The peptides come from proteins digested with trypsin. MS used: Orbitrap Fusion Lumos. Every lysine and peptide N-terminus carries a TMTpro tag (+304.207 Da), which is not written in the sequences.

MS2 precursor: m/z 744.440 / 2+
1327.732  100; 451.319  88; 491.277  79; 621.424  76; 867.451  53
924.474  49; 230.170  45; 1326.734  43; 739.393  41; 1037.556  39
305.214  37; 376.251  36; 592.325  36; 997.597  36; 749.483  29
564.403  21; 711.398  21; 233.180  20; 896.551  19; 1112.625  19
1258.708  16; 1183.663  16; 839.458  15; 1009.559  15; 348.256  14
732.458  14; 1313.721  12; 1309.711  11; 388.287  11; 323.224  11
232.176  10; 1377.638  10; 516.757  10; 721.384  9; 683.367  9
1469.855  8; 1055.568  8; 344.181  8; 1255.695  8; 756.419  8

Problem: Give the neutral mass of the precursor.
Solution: 1486.865 Da [(m/z − 1.00728) × 2].

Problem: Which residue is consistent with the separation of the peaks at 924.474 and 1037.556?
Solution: The peaks are 113.082 apart, matching leucine or isoleucine (L/I) with residue mass 113.084.

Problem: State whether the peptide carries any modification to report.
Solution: The answer is no.

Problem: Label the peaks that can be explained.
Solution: 305.214 (tag ion) | 348.256 (a1) | 376.251 (b1) | 451.319 (y1) | 491.277 (b2) | 564.403 (y2) | 592.325 (b3) | 621.424 (y3) | 711.398 (a4) | 721.384 (b4-H2O) | 732.458 (y4-NH3) | 739.393 (b4) | 749.483 (y4) | 839.458 (a5) | 867.451 (b5) | 896.551 (y5) | 924.474 (b6) | 997.597 (y6) | 1009.559 (a7) | 1037.556 (b7) | 1112.625 (y7)

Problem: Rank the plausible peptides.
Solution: {"ADTFQGLK": 0.99}

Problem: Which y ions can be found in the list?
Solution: y1, y2, y3, y4, y5, y6 and y7.

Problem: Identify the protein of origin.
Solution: Prolargin (Prelp, Q9JK53), residues 210 to 217.

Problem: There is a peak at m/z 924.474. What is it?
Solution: m/z 924.474 = b6; the first 6 residues (ADTFQG), charge 1+.